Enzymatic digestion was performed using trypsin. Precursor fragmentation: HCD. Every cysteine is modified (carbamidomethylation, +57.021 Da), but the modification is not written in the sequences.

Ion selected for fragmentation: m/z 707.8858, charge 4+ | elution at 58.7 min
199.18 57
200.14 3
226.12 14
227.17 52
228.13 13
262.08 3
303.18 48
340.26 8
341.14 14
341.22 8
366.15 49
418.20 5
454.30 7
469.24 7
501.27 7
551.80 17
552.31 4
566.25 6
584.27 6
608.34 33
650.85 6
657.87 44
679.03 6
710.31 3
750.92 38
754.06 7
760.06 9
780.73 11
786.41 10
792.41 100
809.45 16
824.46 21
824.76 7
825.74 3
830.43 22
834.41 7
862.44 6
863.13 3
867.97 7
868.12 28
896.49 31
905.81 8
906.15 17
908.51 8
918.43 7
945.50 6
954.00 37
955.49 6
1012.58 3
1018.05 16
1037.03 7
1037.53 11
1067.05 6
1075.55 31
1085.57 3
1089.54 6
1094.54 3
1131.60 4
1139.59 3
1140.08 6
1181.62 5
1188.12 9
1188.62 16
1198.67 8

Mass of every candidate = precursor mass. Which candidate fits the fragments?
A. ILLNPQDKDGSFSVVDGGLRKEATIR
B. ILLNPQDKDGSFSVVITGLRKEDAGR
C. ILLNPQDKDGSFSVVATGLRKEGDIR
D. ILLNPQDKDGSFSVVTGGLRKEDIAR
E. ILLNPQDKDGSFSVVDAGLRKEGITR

Answer: B

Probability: 99%
Matched peaks: 199.18 = a(2), 200.14 = LN-CO internal, 226.12 = PQ internal, 227.17 = b(2), 228.13 = LN internal, 303.18 = y(3), 340.26 = b(3), 341.14 = PQD internal, 341.22 = LLN internal, 418.20 = y(4), 454.30 = b(4), 469.24 = PQDK internal, 501.27 = y(9)++, 551.80 = y(10)++, 608.34 = y(11)++, 657.87 = y(12)++, 679.03 = y(19)+++, 750.92 = y(14)++, 760.06 = y(21)+++, 792.41 = y(22)+++, 824.46 = y(15)++, 830.43 = y(23)+++, 867.97 = y(16)++, 868.12 = y(24)+++, 896.49 = y(17)++, 905.81 = y(25)+++, 906.15 = y(25)+++ isotope, 954.00 = y(18)++, 1018.05 = y(19)++, 1067.05 = y(20)-NH3++, 1075.55 = y(20)++, 1085.57 = y(10)-NH3, 1139.59 = y(21)++, 1181.62 = b(11), 1188.12 = y(22)++, 1188.62 = y(22)++ isotope